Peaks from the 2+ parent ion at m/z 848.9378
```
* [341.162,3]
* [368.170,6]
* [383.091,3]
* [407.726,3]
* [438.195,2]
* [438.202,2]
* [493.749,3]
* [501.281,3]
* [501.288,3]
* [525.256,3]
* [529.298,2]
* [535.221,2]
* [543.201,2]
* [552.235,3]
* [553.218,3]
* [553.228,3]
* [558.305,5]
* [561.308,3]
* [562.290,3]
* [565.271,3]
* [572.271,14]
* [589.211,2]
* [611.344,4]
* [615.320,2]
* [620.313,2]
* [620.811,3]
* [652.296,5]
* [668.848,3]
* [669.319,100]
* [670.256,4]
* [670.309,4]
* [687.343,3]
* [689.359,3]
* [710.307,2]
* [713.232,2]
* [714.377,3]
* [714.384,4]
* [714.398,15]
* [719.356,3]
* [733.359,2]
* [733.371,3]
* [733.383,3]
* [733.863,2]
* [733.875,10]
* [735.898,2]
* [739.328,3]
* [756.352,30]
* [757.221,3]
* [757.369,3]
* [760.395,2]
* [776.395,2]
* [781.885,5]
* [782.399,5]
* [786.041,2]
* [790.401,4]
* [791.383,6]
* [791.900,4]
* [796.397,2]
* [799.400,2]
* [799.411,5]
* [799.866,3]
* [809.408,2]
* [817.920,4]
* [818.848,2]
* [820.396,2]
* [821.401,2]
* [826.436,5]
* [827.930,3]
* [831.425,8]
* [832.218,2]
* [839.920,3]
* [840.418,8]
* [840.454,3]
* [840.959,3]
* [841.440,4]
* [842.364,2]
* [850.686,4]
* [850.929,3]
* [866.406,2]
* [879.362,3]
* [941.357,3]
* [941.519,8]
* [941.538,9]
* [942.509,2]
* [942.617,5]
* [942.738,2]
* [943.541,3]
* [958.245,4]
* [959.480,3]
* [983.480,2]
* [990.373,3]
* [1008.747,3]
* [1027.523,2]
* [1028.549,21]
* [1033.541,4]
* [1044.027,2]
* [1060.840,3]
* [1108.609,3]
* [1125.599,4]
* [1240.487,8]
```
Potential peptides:
1) APKGFGGVQVSPPNENV (99%)
Modified residues: none
Elemental formula: C75H117N21O24
Calculated monoisotopic mass: 1695.8580 Da
Share of listed intensity explained: 48%
Bond coverage: 10 of 16
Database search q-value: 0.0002
Measured neutral mass: 1695.861 Da
Labelled peaks:
internal-PPNE	438.195
b5	501.281
b6	558.305
y5	572.271
b7	615.320
y6-NH3	652.296
b14++	668.848
y6	669.319
b8	714.398
b15++	733.371
y7-NH3	739.328
y7	756.352
b16-NH3++	781.885
b16++	790.401
parent-H2O++	839.920
parent-NH3++	840.418
b10	941.519
y9	983.480
b11	1028.549
b12	1125.599

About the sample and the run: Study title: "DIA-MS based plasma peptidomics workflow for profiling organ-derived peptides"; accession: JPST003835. Species sampled: Mus musculus. Sample details: material: pancreas; extract: endogenous peptide extract. Digestion: none; peptides measured without protease treatment. Mass spectrometer used: timsTOF HT.